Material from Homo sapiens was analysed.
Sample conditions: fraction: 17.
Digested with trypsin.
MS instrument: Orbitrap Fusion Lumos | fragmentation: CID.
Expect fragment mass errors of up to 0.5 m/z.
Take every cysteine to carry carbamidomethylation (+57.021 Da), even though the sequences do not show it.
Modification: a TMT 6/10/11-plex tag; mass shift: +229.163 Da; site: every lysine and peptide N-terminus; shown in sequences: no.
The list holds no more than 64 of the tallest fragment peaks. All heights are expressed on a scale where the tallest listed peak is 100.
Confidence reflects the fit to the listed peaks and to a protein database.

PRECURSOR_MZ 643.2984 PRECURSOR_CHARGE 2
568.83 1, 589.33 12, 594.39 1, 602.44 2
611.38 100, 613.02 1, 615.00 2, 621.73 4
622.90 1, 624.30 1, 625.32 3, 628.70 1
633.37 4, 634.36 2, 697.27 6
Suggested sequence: MIDM(+15.99)GSACR
Estimated probability: 60%
Measured neutral mass: 1284.582 Da
Fragment matches: 589.33 b(3), 697.27 y(6)